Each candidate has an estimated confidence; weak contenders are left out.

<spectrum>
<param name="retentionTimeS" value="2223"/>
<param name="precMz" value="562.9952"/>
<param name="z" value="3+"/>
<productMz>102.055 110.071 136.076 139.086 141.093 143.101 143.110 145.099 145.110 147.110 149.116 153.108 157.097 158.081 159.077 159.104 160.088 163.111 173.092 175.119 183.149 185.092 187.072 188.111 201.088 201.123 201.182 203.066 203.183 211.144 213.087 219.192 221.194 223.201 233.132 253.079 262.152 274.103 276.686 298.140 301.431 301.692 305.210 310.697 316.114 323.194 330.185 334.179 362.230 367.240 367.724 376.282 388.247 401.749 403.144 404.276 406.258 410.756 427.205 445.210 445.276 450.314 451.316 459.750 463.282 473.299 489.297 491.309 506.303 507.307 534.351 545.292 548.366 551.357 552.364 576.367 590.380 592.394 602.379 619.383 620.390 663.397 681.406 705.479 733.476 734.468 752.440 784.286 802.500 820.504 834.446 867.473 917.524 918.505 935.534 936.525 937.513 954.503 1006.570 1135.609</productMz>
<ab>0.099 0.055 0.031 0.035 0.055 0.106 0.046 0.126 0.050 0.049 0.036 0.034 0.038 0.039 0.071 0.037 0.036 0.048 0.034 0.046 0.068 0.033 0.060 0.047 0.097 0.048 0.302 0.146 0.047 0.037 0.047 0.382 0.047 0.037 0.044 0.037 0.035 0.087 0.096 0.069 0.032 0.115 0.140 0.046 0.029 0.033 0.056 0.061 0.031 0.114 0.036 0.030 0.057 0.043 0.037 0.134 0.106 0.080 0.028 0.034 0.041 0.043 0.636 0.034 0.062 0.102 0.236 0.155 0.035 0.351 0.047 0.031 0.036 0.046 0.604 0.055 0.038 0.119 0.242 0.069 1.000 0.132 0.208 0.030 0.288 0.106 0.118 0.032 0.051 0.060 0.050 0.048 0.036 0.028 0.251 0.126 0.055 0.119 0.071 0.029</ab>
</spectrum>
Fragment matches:
* 451.316 = y1 +K(itraq8)
* 552.364 = y2 +T
* 276.686 = y2++
* 681.406 = y3 +E
* 752.440 = y4 +A
* 867.473 = y5 +D
* 954.503 = y6 +S
* 406.258 = b1 +(itraq8)-T
* 507.307 = b2 +T
* 620.390 = b3 +L
* 733.476 = b4 +I
* 820.504 = b5 +S
* 935.534 = b6 +D
* 1006.570 = b7 +A
* 1135.609 = b8 +E
* 534.351 = y2-H2O
* 663.397 = y3-H2O
* 367.724 = y4-H2O++
* 489.297 = b2-H2O
* 602.379 = b3-H2O
* 802.500 = b5-H2O
* 917.524 = b6-H2O
* 592.394 = a3
* 705.479 = a4
* 159.077 = int(DA-CO)
* 173.092 = int(AE-CO)
* 187.072 = int(DA)
* 201.088 = int(AE)
* 201.123 = int(IS)
* 203.066 = int(SD)
* 274.103 = int(SDA)
* 316.114 = int(DAE)
* 403.144 = int(SDAE)
* 102.055 = immonium E
* 305.210 = whole tag
Call: (itraq8)-TTLISDAETK(itraq8) 0.99
Chemical formula: C59[13C]14H127N17[15N]2O25
Theoretical neutral mass: 1685.9661 Da
Explained intensity: 58%
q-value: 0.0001
Neutral mass: 1685.964 Da
Specificity: one end was not made by the enzyme
Order taken from the database: none

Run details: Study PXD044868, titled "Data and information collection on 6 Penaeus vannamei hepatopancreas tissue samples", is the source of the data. Sample organism: Penaeus vannamei. Sample conditions: material: hepatopancreas; treatment: white spot syndrome virus infection; time: 12 h post infection. Protease used: trypsin. Note that the instrument was Q Exactive HF.